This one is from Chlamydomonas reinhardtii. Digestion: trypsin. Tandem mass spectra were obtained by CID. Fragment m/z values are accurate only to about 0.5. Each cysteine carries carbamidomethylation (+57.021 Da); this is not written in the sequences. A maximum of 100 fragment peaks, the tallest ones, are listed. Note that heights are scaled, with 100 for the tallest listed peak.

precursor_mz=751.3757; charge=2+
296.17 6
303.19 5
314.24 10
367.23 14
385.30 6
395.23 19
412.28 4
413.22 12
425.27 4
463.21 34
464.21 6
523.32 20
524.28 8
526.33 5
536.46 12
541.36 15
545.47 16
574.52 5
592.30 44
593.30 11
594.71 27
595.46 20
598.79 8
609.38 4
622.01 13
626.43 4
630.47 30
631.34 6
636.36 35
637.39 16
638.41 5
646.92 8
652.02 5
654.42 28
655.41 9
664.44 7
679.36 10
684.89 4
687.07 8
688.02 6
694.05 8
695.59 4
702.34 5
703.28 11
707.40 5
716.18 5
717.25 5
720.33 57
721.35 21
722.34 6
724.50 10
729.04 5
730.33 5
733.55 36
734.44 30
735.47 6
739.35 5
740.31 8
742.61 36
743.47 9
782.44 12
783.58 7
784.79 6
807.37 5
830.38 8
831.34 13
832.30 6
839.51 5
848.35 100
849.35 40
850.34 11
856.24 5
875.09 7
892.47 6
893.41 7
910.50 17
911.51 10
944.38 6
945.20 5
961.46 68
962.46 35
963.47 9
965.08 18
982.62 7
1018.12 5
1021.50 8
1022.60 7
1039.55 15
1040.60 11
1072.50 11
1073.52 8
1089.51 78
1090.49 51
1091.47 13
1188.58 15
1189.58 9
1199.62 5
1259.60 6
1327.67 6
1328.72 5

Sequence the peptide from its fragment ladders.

The precursor has m/z 751.3757 and charge 2+, which gives a neutral mass of 1500.737 Da.

y ions in order from the C-terminus, measured from water plus a proton (19.018):
y2 303.19: +284.17 = possibly F + H, or H + M(+15.99), or K/Q + R
y3 463.21: +160.02 = C(+57.02)
y4 592.30: +129.09 = E
y5 720.33: +128.03 = K/Q
y6 848.35: +128.02 = K/Q
y7 961.46: +113.11 = L/I
y8 1089.51: +128.05 = K/Q
y9 1188.58: +99.07 = V
y10 1259.60: +71.02 = A
From: last y ion; to: whole peptide (MH+); difference: 242.14 = possibly E + L/I, or K/Q + N

Beginning at a proton (1.007), read the b ions from the N-terminus:
b? 314.24: +313.23 = an unread stretch
b? 413.22: +98.98 = V
b? 541.36: +128.14 = K/Q
b? 654.42: +113.06 = L/I
b? 782.44: +128.02 = K/Q
b? 910.50: +128.06 = K/Q
b? 1039.55: +129.05 = E
b? 1199.62: +160.07 = C(+57.02)
b? 1327.67: +128.05 = K/Q
MH+ less water exceeds the last b ion by 156.06, corresponding to R

Putting the steps together: [242.14 Da]AV(K/Q)L(K/Q)(K/Q)EC(K/Q)R. This is not a full sequence. L = Leu or Ile.

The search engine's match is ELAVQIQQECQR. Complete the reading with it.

The gap of 242.14 is EL, calculated 242.127.
The whole peptide comes to 1500.735 Da, against 1500.737 measured.

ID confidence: 99%
Peak annotations: 848.35 -> y6, 1089.51 -> y8, 961.46 -> y7, 720.33 -> y5, 1090.49 -> y8 isotope, 592.30 -> y4, 849.35 -> y6 isotope, 742.61 -> precursor-H2O(2+), 962.46 -> y7 isotope, 636.36 -> b6-H2O, 463.21 -> y3, 630.47 -> y10(2+), 654.42 -> b6, 594.71 -> y9(2+), 721.35 -> y5 isotope, 523.32 -> b5-H2O, 395.23 -> b4-H2O, 910.50 -> b8, 545.47 -> y8(2+), 541.36 -> b5, 1039.55 -> b9, 1188.58 -> y9, 831.34 -> y6-NH3, 413.22 -> b4, 782.44 -> b7, 1040.60 -> b9 isotope, 593.30 -> y4 isotope, 703.28 -> y5-NH3, 1072.50 -> y8-NH3, 314.24 -> b3, 911.51 -> b8 isotope, 655.41 -> b6 isotope, 1189.58 -> y9 isotope, 1073.52 -> y8-NH3 isotope, 830.38 -> y6-H2O, 1021.50 -> b9-H2O, 783.58 -> b7 isotope, 893.41 -> b8-NH3, 892.47 -> b8-H2O, 385.30 -> a4, 944.38 -> y7-NH3, 464.21 -> y3 isotope, 296.17 -> b3-H2O, 1259.60 -> y10, 1327.67 -> b11, 832.30 -> y6-NH3 isotope, 1199.62 -> b10, 702.34 -> y5-H2O, 303.19 -> y2, 1328.72 -> b11 isotope, 626.43 -> a6